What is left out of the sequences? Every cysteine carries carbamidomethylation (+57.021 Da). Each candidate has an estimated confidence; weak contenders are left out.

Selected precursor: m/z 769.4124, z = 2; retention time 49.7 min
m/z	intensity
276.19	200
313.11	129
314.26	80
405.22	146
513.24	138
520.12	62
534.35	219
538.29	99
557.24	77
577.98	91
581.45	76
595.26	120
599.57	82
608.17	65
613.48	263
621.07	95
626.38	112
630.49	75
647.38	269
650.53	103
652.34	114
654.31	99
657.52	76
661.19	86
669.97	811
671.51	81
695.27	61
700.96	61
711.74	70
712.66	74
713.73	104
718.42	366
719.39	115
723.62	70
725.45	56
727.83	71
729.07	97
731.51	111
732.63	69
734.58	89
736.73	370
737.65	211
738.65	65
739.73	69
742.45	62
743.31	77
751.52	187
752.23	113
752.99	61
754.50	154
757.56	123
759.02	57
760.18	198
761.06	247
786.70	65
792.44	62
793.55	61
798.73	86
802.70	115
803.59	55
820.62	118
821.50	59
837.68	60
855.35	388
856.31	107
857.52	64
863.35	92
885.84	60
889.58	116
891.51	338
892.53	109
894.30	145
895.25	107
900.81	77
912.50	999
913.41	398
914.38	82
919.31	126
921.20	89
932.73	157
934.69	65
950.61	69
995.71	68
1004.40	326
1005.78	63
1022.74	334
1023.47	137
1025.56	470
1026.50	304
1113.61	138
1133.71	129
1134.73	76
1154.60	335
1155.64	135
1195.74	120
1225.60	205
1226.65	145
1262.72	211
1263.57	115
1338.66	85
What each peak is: y2 +TR at 276.19, y3 +E at 405.22, y4 +E at 534.35, y5 +L at 647.38, y6 +A at 718.42, y7 +H at 855.35, y8 +G at 912.50, y9 +L at 1025.56, y10 +E at 1154.60, y10^2 at 577.98, y11 +A at 1225.60, y11^2 at 613.48, y12 +L at 1338.66, y12^2 at 669.97, b3 +AQL at 313.11, b5 +AE at 513.24, b6 +L at 626.38, b9 +GHA at 891.51, b11 +LE at 1133.71, b12 +E at 1262.72, a8 at 792.44, y6 13C at 719.39, y7 13C at 856.31, b9 13C at 892.53, y8 13C at 913.41, y9 13C at 1026.50, b11 13C at 1134.73, y10 13C at 1155.64, y11 13C at 1226.65, b12 13C at 1263.57
Best hit: AQLAELGHALEETR, probability 0.99
Modifications: none
Elemental formula: C65H108N20O23
Precursor mass error: +13.4 ppm
Bond coverage: 11 of 13
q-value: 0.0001
Precursor neutral mass: 1536.810 Da
Residues the ladder does not order: A1-Q2, T13-R14

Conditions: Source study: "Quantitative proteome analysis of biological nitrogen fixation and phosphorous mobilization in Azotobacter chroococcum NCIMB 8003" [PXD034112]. Experimental condition: organism: Azotobacter chroococcum; strain: NCIMB 8003; material: cells. The digest was prepared with trypsin. Run on Orbitrap Fusion, fragmented with CID. The fragment scans are low resolution (about ±0.5 m/z).